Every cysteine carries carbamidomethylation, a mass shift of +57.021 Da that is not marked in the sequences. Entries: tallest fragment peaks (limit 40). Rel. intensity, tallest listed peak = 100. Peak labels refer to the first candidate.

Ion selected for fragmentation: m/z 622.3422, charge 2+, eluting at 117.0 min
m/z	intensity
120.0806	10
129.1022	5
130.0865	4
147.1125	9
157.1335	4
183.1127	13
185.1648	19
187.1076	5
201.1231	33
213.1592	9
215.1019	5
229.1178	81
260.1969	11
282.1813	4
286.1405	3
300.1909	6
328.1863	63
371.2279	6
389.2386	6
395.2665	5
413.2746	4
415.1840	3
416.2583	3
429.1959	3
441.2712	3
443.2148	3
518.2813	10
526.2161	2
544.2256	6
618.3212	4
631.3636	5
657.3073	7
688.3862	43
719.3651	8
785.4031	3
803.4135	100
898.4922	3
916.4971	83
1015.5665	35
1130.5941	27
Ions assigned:
  147.1125 y1
  260.1969 y2
  389.2386 y3
  518.2813 y4
  631.3636 y5
  688.3862 y6
  803.4135 y7
  916.4971 y8
  1015.5665 y9
  1130.5941 y10
  229.1178 b2
  328.1863 b3
  441.2712 b4
  129.1022 y1-H2O
  130.0865 y1-NH3
  371.2279 y3-H2O
  785.4031 y7-H2O
  898.4922 y8-H2O
  201.1231 a2
  300.1909 a3
  413.2746 a4
  185.1648 internal VL-CO
  187.1076 internal DV-CO
  213.1592 internal VL
  215.1019 internal DV
  286.1405 internal LDG
  415.1840 internal DGLE
  429.1959 internal GLEE
  443.2148 internal DVLD
Plausible peptides: {"LDVLDGLEELK": "99%"}
Modified residues: none; Calculated monoisotopic mass: 1242.6707 Da; Intensity explained: 90%; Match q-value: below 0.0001; Observed mass: 1242.670 Da

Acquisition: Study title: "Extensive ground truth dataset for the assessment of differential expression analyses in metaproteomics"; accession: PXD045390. Enzyme: trypsin. MS/MS on Orbitrap Exploris 480, fragmentation by HCD.